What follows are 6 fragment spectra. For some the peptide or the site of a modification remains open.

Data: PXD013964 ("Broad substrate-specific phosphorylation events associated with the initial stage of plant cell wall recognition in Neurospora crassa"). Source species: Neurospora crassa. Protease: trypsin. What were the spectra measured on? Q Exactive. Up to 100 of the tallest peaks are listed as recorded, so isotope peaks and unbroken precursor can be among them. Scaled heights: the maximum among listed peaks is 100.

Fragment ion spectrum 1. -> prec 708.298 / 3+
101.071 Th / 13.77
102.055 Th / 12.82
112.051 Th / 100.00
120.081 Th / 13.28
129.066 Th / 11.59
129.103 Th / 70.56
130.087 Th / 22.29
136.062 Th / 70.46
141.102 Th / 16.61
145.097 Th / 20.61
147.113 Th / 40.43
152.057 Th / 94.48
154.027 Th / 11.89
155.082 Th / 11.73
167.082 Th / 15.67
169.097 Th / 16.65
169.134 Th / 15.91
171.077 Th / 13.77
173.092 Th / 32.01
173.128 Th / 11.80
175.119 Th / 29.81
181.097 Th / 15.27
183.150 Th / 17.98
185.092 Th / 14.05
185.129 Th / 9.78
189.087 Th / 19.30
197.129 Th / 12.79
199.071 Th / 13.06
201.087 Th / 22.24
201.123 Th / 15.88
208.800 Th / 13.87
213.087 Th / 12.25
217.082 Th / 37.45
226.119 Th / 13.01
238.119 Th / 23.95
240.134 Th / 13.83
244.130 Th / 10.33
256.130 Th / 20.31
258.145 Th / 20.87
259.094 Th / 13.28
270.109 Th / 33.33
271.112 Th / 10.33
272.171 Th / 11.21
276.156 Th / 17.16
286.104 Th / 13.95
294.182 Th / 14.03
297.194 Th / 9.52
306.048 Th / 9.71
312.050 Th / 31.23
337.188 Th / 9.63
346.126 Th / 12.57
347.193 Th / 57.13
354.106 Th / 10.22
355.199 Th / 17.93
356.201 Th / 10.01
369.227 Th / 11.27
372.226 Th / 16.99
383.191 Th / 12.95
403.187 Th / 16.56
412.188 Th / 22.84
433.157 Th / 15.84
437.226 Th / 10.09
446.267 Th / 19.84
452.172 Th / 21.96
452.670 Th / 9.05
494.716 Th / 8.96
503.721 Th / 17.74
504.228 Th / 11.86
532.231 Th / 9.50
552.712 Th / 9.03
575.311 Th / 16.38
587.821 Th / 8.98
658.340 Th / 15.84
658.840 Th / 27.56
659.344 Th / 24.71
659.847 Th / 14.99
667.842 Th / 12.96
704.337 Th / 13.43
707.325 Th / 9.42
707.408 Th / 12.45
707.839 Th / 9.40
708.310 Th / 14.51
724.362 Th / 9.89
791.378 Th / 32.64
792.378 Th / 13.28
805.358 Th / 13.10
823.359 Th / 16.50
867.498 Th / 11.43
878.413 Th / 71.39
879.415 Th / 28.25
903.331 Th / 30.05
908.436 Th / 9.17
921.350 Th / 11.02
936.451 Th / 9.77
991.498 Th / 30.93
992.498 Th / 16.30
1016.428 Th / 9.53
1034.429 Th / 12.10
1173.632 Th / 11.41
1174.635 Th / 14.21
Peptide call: TDS[+79.9663]PRNS[+79.9663]TILSSEEVAEK
Confidence in the match: 60%
Other candidates: TDS[+79.9663]PRNST[+79.9663]ILSSEEVAEK 25%; TDSPRNS[+79.9663]T[+79.9663]ILSSEEVAEK 5%
Taxon: Neurospora crassa
Assigned peaks, assuming the first: 102.055 immonium E, 129.103 y1-H2O, 130.087 y1-NH3, 147.113 y1, 189.087 a2, 199.071 b2-H2O, 217.082 b2, 258.145 y2-H2O, 276.156 y2, 286.104 b3-H3PO4, 346.126 SEE internal, 347.193 y3, 433.157 SSEE internal, 446.267 y4, 575.311 y5, 791.378 y7, 792.378 y7 isotope, 878.413 y8, 879.415 y8 isotope, 921.350 b8-H3PO4, 991.498 y9, 992.498 y9 isotope, 1034.429 b9-H3PO4

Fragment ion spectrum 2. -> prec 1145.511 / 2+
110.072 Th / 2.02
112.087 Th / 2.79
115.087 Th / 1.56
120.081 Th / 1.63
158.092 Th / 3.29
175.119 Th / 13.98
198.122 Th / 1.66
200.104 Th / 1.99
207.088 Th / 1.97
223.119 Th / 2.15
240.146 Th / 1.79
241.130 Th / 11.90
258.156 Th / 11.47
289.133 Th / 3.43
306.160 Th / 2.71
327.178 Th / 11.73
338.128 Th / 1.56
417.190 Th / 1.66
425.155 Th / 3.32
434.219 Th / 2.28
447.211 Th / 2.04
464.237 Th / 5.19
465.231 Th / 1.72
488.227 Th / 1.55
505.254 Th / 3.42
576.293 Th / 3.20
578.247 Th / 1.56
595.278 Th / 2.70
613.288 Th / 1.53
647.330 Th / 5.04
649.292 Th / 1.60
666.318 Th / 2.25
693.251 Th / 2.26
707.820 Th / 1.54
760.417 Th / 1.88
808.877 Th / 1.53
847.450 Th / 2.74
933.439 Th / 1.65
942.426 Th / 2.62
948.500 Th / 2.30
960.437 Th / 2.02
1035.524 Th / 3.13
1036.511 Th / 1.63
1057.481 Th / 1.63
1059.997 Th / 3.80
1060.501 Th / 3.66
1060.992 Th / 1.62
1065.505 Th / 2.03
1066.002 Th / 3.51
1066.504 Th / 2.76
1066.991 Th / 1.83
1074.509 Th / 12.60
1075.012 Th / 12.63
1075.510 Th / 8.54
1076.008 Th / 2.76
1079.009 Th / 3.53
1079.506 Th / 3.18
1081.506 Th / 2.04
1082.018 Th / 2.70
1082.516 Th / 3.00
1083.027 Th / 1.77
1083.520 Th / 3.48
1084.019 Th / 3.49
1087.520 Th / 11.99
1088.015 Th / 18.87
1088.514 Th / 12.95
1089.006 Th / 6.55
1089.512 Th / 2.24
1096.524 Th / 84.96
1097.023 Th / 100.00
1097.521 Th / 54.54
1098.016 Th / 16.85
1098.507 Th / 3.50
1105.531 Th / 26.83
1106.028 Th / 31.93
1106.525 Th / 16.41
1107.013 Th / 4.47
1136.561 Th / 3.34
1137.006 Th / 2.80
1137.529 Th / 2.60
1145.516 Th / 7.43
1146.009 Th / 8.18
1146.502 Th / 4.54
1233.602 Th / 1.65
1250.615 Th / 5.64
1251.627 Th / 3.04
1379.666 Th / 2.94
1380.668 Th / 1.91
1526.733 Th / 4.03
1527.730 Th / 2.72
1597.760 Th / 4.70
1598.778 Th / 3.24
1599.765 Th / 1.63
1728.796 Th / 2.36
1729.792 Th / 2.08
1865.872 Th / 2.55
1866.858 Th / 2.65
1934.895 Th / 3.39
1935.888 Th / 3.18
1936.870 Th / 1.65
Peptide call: TRS[+79.9663]HMAFENTSTSIAAAQMR
Confidence in the match: 98%
Matched intensity: 64% | Backbone bonds with an ion: 18 of 19 | Taxon: Neurospora crassa
Assigned peaks: 110.072 immonium H, 112.087 immonium R-NH3, 120.081 immonium F, 158.092 y1-NH3, 175.119 y1, 200.104 AQ internal, 240.146 b2-H2O, 241.130 b2-NH3, 258.156 b2, 289.133 y2-NH3, 306.160 y2, 327.178 b3-H3PO4, 417.190 y3-NH3, 425.155 b3, 434.219 y3, 464.237 b4-H3PO4, 488.227 y4-NH3, 505.254 y4, 576.293 y5, 595.278 b5-H3PO4, 647.330 y6, 666.318 b6-H3PO4, 693.251 b5, 760.417 y7, 808.877 b15-H3PO4++, 847.450 y8, 933.439 y17++, 942.426 b8-H3PO4, 948.500 y9, 1035.524 y10, 1096.524 p-H3PO4++, 1097.023 p-H3PO4++ isotope, 1097.521 p-H3PO4++ 2nd isotope, 1098.016 p-H3PO4++ 3rd isotope, 1136.561 y11, 1137.006 p-NH3++, 1145.516 p++, 1146.009 p++ isotope, 1146.502 p++ 2nd isotope, 1233.602 y12-NH3, 1250.615 y12, 1251.627 y12 isotope, 1379.666 y13, 1380.668 y13 isotope, 1526.733 y14, 1527.730 y14 isotope, 1597.760 y15, 1728.796 y16, 1729.792 y16 isotope, 1865.872 y17, 1934.895 y18-H3PO4, 1935.888 y18-H3PO4 isotope

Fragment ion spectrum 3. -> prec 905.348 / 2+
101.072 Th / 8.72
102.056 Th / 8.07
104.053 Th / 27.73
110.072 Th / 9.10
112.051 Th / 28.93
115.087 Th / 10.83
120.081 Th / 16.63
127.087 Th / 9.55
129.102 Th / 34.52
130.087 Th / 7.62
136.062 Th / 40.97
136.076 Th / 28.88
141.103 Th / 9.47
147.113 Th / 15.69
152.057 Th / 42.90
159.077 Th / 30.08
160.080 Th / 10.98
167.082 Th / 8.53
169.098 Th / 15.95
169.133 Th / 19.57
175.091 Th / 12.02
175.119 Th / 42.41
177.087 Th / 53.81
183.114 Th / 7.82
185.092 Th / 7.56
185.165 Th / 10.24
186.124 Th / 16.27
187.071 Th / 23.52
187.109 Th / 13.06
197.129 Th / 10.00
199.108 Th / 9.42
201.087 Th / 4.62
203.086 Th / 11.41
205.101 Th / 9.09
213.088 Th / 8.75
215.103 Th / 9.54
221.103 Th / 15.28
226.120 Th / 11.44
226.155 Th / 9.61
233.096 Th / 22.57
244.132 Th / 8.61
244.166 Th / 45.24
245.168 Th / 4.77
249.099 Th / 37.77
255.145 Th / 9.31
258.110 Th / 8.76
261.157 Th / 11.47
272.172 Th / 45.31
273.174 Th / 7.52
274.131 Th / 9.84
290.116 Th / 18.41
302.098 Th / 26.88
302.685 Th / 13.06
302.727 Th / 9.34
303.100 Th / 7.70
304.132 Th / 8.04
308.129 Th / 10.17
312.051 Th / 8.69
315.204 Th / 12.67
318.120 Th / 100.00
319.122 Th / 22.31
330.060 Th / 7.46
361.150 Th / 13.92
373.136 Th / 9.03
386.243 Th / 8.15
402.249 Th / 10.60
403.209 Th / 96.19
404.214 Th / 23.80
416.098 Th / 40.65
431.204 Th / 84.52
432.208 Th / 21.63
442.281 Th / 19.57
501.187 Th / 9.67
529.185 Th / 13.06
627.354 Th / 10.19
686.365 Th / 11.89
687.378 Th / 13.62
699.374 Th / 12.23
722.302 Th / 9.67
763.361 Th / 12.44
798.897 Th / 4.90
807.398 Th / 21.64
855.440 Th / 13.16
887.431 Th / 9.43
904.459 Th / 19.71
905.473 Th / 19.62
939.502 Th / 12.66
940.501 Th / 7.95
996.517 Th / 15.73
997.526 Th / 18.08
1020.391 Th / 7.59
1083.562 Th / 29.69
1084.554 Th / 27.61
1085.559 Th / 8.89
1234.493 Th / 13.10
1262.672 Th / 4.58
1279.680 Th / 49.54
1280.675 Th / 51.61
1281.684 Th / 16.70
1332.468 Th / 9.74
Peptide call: VGSYAEDGGS[+79.9663]DVDVAMTG
Confidence in the match: 85%
Other candidates: another sequence or form 15%
Matched intensity: 15% | Backbone bonds with an ion: 5 of 17 | Taxon: Neurospora crassa
Assigned peaks: 102.056 immonium E, 104.053 immonium M, 129.102 a2, 136.076 immonium Y, 159.077 y2-H2O, 177.087 y2, 226.120 b3-H2O, 244.132 b3, 290.116 y3-H2O, 308.129 y3, 361.150 y4-H2O, 722.302 b7, 1020.391 b11-H3PO4, 1234.493 b13-H3PO4, 1332.468 b13

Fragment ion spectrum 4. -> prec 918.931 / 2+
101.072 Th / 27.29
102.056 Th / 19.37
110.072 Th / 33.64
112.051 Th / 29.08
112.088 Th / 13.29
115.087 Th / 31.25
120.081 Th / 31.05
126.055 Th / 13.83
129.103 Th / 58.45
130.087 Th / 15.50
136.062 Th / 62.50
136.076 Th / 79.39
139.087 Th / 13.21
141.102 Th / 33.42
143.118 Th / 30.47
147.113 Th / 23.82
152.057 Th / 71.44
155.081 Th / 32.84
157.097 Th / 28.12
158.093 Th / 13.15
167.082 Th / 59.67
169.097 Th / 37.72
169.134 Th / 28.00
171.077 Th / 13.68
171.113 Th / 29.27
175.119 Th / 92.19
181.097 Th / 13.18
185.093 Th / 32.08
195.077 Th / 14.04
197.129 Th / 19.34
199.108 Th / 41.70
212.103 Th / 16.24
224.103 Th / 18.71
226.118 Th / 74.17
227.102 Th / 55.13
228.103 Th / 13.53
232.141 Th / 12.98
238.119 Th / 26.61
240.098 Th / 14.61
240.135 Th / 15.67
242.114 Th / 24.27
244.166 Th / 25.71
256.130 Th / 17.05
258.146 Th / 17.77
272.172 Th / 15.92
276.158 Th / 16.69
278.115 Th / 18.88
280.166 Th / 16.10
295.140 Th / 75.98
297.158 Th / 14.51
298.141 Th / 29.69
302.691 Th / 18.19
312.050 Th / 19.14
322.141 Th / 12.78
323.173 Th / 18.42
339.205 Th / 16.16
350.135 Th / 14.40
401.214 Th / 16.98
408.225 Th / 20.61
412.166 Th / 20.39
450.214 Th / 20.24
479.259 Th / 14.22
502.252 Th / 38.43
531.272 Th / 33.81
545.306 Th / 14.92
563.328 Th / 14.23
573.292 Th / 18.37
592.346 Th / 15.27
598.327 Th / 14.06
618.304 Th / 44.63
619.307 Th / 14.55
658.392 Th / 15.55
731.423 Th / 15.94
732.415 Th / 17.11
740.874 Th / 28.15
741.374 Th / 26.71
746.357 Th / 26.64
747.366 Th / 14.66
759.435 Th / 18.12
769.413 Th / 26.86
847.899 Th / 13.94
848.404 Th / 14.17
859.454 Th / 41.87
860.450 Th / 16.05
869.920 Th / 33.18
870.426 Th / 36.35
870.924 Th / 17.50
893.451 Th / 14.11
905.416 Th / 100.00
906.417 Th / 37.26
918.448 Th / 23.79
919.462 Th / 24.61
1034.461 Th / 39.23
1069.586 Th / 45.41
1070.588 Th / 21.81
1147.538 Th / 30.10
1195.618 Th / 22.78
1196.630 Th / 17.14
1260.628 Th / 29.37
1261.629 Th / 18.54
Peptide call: AIS[+79.9663]PQLLEPQTEGMSR
Confidence in the match: 90%
Matched intensity: 17% | Backbone bonds with an ion: 6 of 15 | Taxon: Neurospora crassa
Assigned peaks: 101.072 immonium Q, 102.056 immonium E, 112.088 immonium R-NH3, 158.093 y1-NH3, 175.119 y1, 450.214 y4, 479.259 b5-H3PO4, 592.346 b6-H3PO4, 905.416 y8, 906.417 y8 isotope, 1034.461 y9, 1147.538 y10, 1260.628 y11, 1261.629 y11 isotope

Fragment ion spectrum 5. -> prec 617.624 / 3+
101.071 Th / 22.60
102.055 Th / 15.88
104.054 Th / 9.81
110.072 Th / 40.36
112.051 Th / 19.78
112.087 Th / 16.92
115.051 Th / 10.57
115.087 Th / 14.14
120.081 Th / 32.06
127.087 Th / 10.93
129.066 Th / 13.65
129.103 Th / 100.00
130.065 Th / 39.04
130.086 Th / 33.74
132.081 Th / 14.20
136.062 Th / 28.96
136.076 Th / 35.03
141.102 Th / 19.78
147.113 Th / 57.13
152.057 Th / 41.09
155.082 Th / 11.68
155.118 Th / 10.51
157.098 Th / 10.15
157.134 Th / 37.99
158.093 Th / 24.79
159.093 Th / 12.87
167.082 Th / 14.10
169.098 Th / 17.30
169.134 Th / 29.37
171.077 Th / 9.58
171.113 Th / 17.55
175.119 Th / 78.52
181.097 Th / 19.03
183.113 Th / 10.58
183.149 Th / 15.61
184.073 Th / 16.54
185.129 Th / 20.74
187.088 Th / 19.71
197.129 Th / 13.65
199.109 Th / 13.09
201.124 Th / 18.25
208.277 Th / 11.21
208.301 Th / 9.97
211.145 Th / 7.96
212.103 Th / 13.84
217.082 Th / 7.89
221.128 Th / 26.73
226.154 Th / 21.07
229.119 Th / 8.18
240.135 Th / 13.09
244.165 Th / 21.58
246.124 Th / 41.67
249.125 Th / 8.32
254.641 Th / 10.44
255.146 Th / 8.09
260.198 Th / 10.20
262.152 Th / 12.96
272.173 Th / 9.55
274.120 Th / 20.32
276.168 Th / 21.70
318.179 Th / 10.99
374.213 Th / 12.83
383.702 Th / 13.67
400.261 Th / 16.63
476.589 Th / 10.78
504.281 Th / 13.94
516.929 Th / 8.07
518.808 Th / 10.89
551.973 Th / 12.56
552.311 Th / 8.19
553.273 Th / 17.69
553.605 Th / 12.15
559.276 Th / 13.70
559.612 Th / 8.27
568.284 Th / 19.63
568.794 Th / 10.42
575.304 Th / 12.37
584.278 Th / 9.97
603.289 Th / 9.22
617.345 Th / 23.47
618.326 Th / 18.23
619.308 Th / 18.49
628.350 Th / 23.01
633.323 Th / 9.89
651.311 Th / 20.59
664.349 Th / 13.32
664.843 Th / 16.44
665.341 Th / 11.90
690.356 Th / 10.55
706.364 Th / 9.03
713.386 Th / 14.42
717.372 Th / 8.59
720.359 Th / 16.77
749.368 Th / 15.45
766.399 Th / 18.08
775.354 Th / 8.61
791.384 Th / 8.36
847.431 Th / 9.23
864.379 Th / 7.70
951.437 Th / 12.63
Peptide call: IPGS[+79.9663]PALSAADATDLESR
Confidence in the match: 45%
Other candidates: IPGSPALS[+79.9663]AADATDLESR 45%
Taxon: Neurospora crassa
Assigned peaks, assuming the first: 102.055 immonium E, 112.087 immonium R-NH3, 158.093 y1-NH3, 175.119 y1, 183.149 a2, 211.145 b2, 262.152 y2, 504.281 y4, 619.308 y5, 720.359 y6, 791.384 y7

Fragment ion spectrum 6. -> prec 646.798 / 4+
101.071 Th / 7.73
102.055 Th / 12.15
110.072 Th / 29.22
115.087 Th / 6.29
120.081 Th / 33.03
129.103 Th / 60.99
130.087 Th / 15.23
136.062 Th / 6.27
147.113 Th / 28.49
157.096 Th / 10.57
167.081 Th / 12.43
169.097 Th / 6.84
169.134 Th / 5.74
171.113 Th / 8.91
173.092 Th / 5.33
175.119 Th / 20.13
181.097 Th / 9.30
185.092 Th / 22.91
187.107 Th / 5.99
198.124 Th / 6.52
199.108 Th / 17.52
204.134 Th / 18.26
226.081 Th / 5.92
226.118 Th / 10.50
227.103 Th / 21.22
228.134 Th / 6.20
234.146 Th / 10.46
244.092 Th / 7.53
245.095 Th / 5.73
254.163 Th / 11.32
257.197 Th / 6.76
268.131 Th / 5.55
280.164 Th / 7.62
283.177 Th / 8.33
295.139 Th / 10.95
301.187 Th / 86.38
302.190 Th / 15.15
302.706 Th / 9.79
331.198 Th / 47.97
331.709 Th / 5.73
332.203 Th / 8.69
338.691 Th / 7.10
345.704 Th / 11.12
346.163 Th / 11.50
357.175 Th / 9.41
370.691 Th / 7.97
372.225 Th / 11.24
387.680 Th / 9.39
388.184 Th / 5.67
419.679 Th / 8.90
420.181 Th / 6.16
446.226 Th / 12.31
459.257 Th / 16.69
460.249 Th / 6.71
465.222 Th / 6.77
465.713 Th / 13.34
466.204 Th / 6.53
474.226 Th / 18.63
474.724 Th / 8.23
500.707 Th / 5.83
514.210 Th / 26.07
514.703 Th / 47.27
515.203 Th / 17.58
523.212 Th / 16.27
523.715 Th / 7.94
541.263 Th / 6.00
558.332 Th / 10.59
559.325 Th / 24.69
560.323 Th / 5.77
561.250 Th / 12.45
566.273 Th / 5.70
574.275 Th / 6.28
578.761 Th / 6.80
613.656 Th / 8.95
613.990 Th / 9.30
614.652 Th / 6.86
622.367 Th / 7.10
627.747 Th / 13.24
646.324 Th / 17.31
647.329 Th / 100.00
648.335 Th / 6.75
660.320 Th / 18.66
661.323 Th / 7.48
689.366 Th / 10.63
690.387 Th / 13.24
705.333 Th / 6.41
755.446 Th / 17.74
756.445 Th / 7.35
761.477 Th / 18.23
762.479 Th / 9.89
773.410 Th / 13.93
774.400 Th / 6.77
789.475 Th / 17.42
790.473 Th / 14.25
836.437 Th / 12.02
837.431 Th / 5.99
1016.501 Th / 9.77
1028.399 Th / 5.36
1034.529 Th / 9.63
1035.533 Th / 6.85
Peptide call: QRS[+79.9663]LHGDGNPEPSLNELVDDPSK
Confidence in the match: 90%
Matched intensity: 34% | Backbone bonds with an ion: 9 of 22 | Taxon: Neurospora crassa
Assigned peaks: 101.071 a1, 102.055 immonium E, 110.072 immonium H, 129.103 y1-H2O, 130.087 y1-NH3, 147.113 y1, 157.096 y3-H2O++, 234.146 y2, 331.198 y3, 332.203 y3 isotope, 357.175 LNE internal, 446.226 y4, 474.226 b9-H3PO4++, 474.724 b9-H3PO4++ isotope, 514.210 b9-H2O++, 514.703 b9-NH3++, 515.203 b9-NH3++ isotope, 523.212 b9++, 523.715 b9++ isotope, 541.263 PSLNE internal, 561.250 y5, 627.747 b11-NH3++, 660.320 y6, 661.323 y6 isotope, 773.410 y7, 1016.501 y9, 1028.399 b9-NH3